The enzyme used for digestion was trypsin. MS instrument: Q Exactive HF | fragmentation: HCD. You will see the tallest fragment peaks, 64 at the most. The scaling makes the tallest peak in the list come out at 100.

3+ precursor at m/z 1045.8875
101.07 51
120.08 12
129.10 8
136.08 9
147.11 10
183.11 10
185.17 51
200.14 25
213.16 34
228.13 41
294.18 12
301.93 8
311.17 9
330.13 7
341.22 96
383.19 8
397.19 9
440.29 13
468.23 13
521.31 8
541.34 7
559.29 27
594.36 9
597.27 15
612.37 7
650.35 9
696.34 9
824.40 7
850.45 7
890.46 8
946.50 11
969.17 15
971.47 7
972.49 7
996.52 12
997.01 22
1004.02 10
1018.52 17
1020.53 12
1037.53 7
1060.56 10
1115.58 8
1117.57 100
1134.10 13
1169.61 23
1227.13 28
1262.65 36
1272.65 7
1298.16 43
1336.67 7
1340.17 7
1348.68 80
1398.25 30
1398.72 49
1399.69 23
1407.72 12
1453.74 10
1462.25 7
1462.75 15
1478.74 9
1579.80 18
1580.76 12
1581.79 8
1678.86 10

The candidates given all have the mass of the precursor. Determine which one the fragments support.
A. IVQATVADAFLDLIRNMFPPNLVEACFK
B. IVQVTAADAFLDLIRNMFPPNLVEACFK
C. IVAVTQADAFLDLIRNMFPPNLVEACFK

Candidate B.

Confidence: 99%
Labelled peaks:
mz,ion
1117.57,y10+
341.22,b3+
1348.68,y24++
185.17,a2+
101.07,imm Q
1298.16,y23++
228.13,int. VQ
1262.65,y22++
213.16,b2+
1227.13,y21++
559.29,y10++
200.14,int. VQ-CO
1169.61,y20++
1462.75,y26++ 13C
597.27,y5+
440.29,b4+
468.23,y4+
1134.10,y19++
1020.53,y9+
120.08,imm F
294.18,y2+
946.50,y16++
1453.74,y26-NH3++
1004.02,y17++
1060.56,y18++
147.11,y1+
650.35,int. PPNLVE
594.36,b6-H2O+
397.19,y3+
696.34,y6+
129.10,y1-H2O+
521.31,int. PPNLV
612.37,b6+
1462.25,y26++
541.34,b5+
1340.17,y24-NH3++